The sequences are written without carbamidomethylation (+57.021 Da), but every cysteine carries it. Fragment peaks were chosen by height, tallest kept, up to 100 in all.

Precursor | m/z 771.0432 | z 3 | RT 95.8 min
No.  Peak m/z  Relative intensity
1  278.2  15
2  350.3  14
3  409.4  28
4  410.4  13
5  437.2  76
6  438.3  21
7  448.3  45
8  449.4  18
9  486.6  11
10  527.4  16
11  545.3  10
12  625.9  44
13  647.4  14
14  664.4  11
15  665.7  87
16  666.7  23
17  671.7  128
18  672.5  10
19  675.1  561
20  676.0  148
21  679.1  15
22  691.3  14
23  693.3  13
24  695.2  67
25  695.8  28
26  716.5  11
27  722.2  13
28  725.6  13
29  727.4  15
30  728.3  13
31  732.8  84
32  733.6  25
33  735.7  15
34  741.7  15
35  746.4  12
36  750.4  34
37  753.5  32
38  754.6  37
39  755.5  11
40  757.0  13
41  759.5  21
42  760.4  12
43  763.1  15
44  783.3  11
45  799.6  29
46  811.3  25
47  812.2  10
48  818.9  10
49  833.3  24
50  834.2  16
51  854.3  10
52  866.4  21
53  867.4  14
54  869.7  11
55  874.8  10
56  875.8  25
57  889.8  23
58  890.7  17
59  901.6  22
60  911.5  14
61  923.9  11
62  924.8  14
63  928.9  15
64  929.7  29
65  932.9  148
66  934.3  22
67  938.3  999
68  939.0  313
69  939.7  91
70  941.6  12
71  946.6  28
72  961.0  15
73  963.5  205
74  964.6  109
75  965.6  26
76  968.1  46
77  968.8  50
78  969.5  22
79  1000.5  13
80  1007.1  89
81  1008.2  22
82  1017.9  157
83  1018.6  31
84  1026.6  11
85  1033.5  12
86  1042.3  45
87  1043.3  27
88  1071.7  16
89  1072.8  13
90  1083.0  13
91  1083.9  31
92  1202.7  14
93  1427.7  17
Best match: DIAHPINSDMRQEIQDAVMK, confident
Precursor mass error: -0.8 ppm
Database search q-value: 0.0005
Protein match: Putative septation protein SpoVG (spoVG, A6QEF1)
Position in protein: 59-78
Taxon: Staphylococcus aureus
Measured neutral mass: 2310.108 Da
Peak identities: b4 = 437.2; b4 isotope = 438.3; y4 = 448.3; y4 isotope = 449.4; y17(3+) = 671.7; y11(2+) = 675.1; y18(3+) = 695.2; y12(2+) or y19(3+) = 732.8; b13(2+) = 754.6; y15(2+) = 889.8; y16(2+) = 938.3; b9-NH3 = 946.6; b9 = 963.5; b9 isotope = 964.6; b17(2+) = 968.1; b18(2+) = 1017.9; y18(2+) = 1042.3

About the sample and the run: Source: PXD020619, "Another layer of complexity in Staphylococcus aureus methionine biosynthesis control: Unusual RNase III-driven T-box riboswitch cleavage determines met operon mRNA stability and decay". Biological source: Staphylococcus aureus subsp. aureus str. Newman. Digested with trypsin. Note that fragmentation was by CID. Low-resolution MS/MS; allow 0.5 m/z on fragment masses.